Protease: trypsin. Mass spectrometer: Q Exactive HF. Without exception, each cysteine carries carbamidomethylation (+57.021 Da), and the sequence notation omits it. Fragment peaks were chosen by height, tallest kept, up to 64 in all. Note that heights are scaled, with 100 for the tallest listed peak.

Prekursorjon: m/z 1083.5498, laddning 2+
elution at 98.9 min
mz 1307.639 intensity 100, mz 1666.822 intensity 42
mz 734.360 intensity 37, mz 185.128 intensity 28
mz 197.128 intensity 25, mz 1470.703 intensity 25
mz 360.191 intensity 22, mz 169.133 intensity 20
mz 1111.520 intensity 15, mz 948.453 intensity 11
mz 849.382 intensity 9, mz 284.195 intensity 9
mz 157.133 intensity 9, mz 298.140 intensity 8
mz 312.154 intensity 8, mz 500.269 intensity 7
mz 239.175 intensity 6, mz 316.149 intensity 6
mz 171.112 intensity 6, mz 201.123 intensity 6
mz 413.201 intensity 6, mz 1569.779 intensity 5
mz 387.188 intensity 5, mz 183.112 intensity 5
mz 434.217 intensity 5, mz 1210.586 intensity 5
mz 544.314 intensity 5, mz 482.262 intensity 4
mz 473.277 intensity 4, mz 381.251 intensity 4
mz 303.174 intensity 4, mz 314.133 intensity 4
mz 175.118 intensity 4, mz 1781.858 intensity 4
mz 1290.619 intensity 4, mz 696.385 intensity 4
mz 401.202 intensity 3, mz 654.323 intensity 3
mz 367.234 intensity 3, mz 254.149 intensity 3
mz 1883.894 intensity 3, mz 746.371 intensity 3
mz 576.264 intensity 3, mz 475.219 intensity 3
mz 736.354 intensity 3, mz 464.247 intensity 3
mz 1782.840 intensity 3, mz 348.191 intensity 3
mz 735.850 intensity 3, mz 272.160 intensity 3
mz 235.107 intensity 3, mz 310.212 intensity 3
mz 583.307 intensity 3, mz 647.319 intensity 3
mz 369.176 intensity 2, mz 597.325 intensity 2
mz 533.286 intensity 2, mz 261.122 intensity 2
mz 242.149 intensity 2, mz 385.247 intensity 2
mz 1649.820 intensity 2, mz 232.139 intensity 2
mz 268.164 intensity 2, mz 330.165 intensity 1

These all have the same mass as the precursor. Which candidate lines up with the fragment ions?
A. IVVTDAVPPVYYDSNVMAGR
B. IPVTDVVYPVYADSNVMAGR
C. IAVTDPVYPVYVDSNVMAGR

C = IAVTDPVYPVYVDSNVMAGR.

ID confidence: 0.99
Peak annotations:
- y12, 1307.639
- y15, 1666.822
- y7, 734.360
- b2, 185.128
- internal PV, 197.128
- y13, 1470.703
- internal PVY, 360.191
- internal PV-CO, 169.133
- y10, 1111.520
- y9, 948.453
- y8, 849.382
- b3, 284.195
- a2, 157.133
- internal VTD-H2O, 298.140
- internal DPV, 312.154
- b5, 500.269
- internal VTD, 316.149
- internal AV, 171.112
- internal VT, 201.123
- internal VTDP, 413.201
- y14, 1569.779
- internal AVTD, 387.188
- internal VT-H2O, 183.112
- y4, 434.217
- y11, 1210.586
- b5-H2O, 482.262
- y3, 303.174
- internal TDP, 314.133
- y1, 175.118
- y16, 1781.858
- y12-NH3, 1290.619
- b7, 696.385
- y12++, 654.323
- b4-H2O, 367.234
- internal AVT-H2O, 254.149
- internal DPVY, 475.219
- y13++ iso1, 736.354
- y13++, 735.850
- internal AVT, 272.160
- y6, 647.319
- b6, 597.325
- y5, 533.286
- internal YP, 261.122
- b4, 385.247
- y15-NH3, 1649.820
- y2, 232.139